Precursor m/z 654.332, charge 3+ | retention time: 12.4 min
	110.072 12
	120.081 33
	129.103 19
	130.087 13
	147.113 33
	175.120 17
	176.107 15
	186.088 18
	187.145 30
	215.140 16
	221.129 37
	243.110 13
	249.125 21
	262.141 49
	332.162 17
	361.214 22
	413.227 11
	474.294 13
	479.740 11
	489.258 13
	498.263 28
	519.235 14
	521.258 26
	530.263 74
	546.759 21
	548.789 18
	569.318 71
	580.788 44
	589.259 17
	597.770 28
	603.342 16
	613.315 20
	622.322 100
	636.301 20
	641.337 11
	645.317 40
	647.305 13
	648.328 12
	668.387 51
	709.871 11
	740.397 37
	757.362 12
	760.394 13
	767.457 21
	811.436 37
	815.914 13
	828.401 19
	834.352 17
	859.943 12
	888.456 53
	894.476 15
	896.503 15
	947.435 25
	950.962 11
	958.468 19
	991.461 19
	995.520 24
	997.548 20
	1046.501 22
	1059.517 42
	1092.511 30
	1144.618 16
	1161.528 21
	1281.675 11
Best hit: ANGAQTHHFTEVVGVHTR
Chance of being right: 99%
Elemental formula: C84H129N29O26
Theoretical neutral mass: 1959.9664 Da
Explained intensity: 31%
Bonds covered: 13 of 17
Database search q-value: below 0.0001
Peak assignments: 175.120 is y1 | 413.227 is y3 | 569.318 is y5 | 668.387 is y6 | 767.457 is y7 | 896.503 is y8 | 997.548 is y9 | 1144.618 is y10 | 1281.675 is y11 | 641.337 is y11²⁺ | 709.871 is y12²⁺ | 760.394 is y13²⁺ | 859.943 is y15²⁺ | 888.456 is y16²⁺ | 186.088 is b2 | 243.110 is b3 | 597.770 is b11²⁺ | 647.305 is b12²⁺ | 815.914 is y14-NH3²⁺ | 589.259 is b11-NH3²⁺ | 648.328 is precursor-H2O³⁺ | 110.072 is immonium H | 120.081 is immonium F
Likely co-fragmented peptide: FTTM[Oxidation]AHEIVDK/2 at m/z 654.32, with 147.113 is y1 | 249.125 is b2 | 262.141 is y2 | 474.294 is y4 | 603.342 is y5 | 740.397 is y6 | 811.436 is y7 | 834.352 is b7 | 947.435 is b8 | 958.468 is y8 | 1046.501 is b9 | 1059.517 is y9 | 1161.528 is b10

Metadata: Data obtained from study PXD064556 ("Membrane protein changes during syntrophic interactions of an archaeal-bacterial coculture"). The study covers Nitratidesulfovibrio vulgaris str. Hildenborough and Methanococcus maripaludis S2. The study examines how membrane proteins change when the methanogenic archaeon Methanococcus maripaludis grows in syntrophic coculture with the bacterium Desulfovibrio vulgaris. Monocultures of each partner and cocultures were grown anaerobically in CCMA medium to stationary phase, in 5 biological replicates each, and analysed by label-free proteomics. Experimental condition: material: whole cells; medium: CCMA medium, anaerobic, 37 °C; time: stationary phase. Digestion protease: trypsin. The mass spectrometer used was Orbitrap Exploris 480, with HCD as the fragmentation method.